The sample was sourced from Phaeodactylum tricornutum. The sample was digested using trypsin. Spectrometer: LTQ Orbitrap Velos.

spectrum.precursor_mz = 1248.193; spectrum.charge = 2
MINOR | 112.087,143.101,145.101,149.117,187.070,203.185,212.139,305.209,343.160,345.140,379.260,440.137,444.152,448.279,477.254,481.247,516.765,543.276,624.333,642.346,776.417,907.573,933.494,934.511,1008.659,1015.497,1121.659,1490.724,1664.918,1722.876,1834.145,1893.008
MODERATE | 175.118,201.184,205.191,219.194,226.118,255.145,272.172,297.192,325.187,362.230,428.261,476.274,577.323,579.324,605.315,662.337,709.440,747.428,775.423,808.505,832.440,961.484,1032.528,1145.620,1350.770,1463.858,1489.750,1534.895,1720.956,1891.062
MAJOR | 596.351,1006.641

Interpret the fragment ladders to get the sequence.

In neutral form, the 2+ precursor at m/z 1248.193 has a mass of 2494.371 Da.

y ions in order from the C-terminus, measured from water plus a proton (19.018):
y1 175.118: +156.100 = R
y2 272.172: +97.054 = P
y? 428.261: +156.089 = a gap, perhaps R, or G + V
y? 596.351: +168.090 = a gap, perhaps A + P
y? 709.440: +113.089 = L/I
y? 808.505: +99.065 = V
y? 907.573: +99.068 = V
y? 1006.641: +99.068 = V
y? 1121.659: +115.018 = D
y? 1350.770: +229.111 = a gap, perhaps Q + T
y? 1463.858: +113.088 = L/I
y? 1534.895: +71.037 = A
y? 1720.956: +186.061 = a gap, perhaps W, or A + D, or E + G
y? 1891.062: +170.106 = a gap, perhaps A + V, or G + L/I
Remaining mass between the last y ion and MH+: 604.32 = a gap, perhaps H + Y, or N + W, after taking off the terminal +304.21

b ladder (N-terminus first), start = proton (1.007):
b1 362.230: +361.223 = G with the terminal +304.21
b2 476.274: +114.044 = N
b3 605.315: +129.041 = E
b4 662.337: +57.022 = G
b5 775.423: +113.086 = L/I
b6 832.440: +57.017 = G
b7 961.484: +129.044 = E
b8 1032.528: +71.044 = A
b9 1145.620: +113.092 = L/I
b? 1489.750: +344.130 = an open gap

These steps get as far as (itraq8)-GNEGLGEAL<gap 229.111>DVVVL<gap 168.090><gap 156.089>PR, leaving the gaps open. Mass does not tell L from I, so L stands for either.

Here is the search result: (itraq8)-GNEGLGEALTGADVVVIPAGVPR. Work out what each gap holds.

229.111 Da is TGA, whose residues add up to 229.106.
168.090 Da is PA, whose residues add up to 168.090.
156.089 Da is GV, whose residues add up to 156.090.
The whole peptide comes to 2494.370 Da, against 2494.371 measured.

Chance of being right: 99%
Labelled peaks:
immonium R-NH3: 112.087
y1: 175.118
internal EG: 187.070
internal PAG: 226.118
y2-NH3: 255.145
y2: 272.172
internal PAGV: 325.187
internal GADV: 343.160
internal TGAD: 345.140
b1: 362.230
y4: 428.261
a2: 448.279
b2: 476.274
a3: 577.323
y6-NH3: 579.324
y6: 596.351
b3: 605.315
b4: 662.337
y7: 709.440
a5: 747.428
b5: 775.423
y8: 808.505
b6: 832.440
y9: 907.573
a7: 933.494
b7: 961.484
y10: 1006.641
b8-NH3: 1015.497
b8: 1032.528
y11: 1121.659
b9: 1145.620
y14: 1350.770
y15: 1463.858
b13: 1489.750
y16: 1534.895
y18: 1720.956
y20: 1891.062